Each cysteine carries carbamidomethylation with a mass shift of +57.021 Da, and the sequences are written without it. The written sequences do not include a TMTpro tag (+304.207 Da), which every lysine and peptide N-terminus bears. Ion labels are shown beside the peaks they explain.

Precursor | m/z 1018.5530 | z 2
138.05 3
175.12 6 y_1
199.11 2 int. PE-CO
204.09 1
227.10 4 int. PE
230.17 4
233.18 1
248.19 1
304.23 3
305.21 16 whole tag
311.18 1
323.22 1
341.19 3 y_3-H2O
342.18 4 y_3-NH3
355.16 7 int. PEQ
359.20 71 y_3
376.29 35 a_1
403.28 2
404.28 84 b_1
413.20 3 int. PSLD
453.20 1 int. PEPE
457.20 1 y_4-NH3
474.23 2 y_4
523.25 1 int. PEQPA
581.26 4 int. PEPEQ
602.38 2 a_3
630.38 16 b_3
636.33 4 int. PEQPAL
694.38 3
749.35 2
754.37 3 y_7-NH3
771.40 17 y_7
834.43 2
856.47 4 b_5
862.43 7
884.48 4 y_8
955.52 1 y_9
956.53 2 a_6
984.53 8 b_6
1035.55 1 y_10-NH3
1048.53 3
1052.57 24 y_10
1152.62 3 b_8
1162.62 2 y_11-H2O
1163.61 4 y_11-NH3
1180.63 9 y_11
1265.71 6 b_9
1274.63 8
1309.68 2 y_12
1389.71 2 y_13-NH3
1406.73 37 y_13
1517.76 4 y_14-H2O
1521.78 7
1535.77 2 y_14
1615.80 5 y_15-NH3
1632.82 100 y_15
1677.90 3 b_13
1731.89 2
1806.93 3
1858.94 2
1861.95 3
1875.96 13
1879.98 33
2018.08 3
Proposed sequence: VPEPEQPALPSLDPSR [0.99]
Mods: only the fixed ones
Precursor error: +0.2 ppm
Intensity explained: 82%
Cleavages seen: 12 of 15
Protein: Protein phosphatase 1 regulatory subunit (Ppp1r12c, A0A0G2K4R1)
Protein positions: 579-594
Organism: Rattus norvegicus

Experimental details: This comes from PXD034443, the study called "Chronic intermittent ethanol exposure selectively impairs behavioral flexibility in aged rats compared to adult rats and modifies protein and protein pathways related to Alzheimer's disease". Material from Rattus norvegicus was analysed. Experimental condition: material: hippocampus; time: young adult (8 weeks old at start); tmt mix: ethanol gavage and water gavage rats; fraction: 17. Digestion was done with trypsin. Mass spectrometer used: Q Exactive HF.